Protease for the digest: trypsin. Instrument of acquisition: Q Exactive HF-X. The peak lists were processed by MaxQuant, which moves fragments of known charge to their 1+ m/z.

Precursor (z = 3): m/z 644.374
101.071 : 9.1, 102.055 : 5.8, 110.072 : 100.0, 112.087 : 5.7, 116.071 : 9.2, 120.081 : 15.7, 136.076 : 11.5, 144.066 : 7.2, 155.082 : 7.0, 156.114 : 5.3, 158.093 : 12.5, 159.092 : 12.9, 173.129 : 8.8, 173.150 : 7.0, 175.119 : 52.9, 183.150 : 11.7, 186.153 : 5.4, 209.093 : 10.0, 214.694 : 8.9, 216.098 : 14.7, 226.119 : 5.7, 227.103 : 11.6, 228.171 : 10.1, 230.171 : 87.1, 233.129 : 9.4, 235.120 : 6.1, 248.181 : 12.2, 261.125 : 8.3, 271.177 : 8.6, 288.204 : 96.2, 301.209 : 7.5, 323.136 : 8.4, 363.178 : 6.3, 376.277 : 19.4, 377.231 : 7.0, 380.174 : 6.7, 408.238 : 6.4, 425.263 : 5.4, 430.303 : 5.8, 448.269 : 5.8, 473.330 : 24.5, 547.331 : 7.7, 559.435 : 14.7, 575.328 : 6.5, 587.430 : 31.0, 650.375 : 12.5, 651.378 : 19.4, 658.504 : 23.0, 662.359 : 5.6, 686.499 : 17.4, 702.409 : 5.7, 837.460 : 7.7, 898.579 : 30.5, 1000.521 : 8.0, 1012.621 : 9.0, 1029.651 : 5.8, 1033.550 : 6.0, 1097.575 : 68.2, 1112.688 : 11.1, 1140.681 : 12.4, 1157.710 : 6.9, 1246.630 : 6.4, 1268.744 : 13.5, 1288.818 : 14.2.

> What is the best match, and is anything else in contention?
(tmt)-K(tmt)VPDNQQFLDLR
How sure: 99%

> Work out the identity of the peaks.
101.071 (imm(Q)); 112.087 (imm(R-NH3)); 120.081 (imm(F)); 158.093 (y1-NH3); 175.119 (y1); 230.171 (intact tag); 271.177 (y2-NH3); 288.204 (y2); 559.435 (a1); 587.430 (b1); 658.504 (a2); 686.499 (b2); 898.579 (b4); 1012.621 (b5); 1033.550 (y8); 1112.688 (a6); 1140.681 (b6); 1268.744 (b7)

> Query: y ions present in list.
y1, y2 and y8.

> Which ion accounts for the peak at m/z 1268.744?
The ion observed at m/z 1268.744 is b7. It represents the first 7 residues (KVPDNQQ), charge 1+.

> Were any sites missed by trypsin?
n = 1; after K1.